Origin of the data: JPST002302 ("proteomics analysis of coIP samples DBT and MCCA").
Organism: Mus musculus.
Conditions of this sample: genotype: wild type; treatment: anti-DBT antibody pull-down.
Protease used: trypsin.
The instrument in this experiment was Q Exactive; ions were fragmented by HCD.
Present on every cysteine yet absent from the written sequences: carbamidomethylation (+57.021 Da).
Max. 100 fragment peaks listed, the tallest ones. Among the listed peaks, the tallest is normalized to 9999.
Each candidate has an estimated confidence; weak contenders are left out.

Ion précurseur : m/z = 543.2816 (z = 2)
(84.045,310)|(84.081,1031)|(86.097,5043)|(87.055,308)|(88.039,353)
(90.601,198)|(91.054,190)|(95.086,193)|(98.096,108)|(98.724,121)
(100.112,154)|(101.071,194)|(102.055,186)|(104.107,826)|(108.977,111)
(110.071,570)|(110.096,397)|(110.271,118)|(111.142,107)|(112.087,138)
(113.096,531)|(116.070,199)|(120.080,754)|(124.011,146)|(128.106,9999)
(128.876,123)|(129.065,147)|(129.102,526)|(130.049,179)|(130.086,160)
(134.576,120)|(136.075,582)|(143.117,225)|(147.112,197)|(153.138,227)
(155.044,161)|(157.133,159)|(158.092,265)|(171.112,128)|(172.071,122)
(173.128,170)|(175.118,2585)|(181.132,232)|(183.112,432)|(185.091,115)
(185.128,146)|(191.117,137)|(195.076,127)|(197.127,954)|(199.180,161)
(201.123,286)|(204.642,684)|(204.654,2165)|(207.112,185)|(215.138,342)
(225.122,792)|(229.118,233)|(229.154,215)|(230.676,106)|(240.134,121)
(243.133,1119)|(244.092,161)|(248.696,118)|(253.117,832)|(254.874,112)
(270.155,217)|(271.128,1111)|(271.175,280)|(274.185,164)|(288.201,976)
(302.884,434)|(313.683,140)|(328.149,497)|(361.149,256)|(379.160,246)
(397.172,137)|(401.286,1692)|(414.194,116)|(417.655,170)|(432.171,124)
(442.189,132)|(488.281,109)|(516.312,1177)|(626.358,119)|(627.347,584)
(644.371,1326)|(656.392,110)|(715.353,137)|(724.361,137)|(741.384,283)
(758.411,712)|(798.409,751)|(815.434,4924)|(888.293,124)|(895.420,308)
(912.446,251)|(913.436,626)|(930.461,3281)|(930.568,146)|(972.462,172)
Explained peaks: 175.118 = y1; 288.201 = y2; 401.286 = y3; 516.312 = y4; 644.371 = y5; 758.411 = y6; 815.434 = y7; 930.461 = y8; 271.128 = b2; 328.149 = b3; 442.189 = b4; 158.092 = y1-NH3; 271.175 = y2-NH3; 626.358 = y5-H2O; 627.347 = y5-NH3; 313.683 = y5-H2O++; 741.384 = y6-NH3; 798.409 = y7-NH3; 912.446 = y8-H2O; 913.436 = y8-NH3; 253.117 = b2-H2O; 128.106 = a1; 243.133 = a2; 414.194 = a4; 172.071 = int. GN; 201.123 = int. DL-CO; 229.118 = int. DL; 244.092 = int. QD; 84.045 = imm Q-NH3; 86.097 = imm L/I; 87.055 = imm N; 88.039 = imm D; 101.071 = imm Q; 112.087 = imm R-NH3
Putative peptide: [+42.0106]-LDGNQDLIR 85%; or other 15%
Modifications: acetylation on the N-terminus
Precursor mass error: -2.4 ppm
Share of listed intensity explained: 68%
Bond coverage: 8 of 8
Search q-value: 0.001
Protein match: Isocitrate dehydrogenase [NADP], mitochondrial (Idh2, P54071)
Location: 385-393
Organism: Mus musculus